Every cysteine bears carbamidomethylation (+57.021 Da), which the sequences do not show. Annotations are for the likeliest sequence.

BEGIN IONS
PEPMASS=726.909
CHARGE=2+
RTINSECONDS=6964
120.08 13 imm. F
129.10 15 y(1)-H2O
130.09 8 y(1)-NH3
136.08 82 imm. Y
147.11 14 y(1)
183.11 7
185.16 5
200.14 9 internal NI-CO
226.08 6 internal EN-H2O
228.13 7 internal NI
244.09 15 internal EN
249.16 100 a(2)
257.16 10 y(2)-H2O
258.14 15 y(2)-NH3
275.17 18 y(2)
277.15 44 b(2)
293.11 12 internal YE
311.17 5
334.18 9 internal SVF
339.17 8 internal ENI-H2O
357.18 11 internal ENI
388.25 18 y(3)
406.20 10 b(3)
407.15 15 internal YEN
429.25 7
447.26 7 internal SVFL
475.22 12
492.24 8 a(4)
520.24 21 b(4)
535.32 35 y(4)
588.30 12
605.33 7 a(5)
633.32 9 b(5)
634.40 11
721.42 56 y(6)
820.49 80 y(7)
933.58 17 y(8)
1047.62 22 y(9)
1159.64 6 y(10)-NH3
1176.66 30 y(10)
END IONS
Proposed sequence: LYENIVSVFLQK
Estimated confidence: secure
Other candidates: -
Molecular formula: C69H109N15O19; Theoretical neutral mass: 1451.8024 Da; Share of listed intensity explained: 93%; Backbone bonds with an ion: 9 of 11; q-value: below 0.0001; Protein: Glycosyltransferase (BATR1942_14760, A0ABM5M178); Species: Bacillus atrophaeus

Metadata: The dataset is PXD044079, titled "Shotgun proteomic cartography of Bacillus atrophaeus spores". Taxonomy: Bacillus atrophaeus ATCC 9372. The sample: strain: ATCC 9372; material: spores; extract: SDS-PAGE single band, trypsin digest. Digestion protease: trypsin. The mass spectrometer used for acquisition was Q Exactive HF.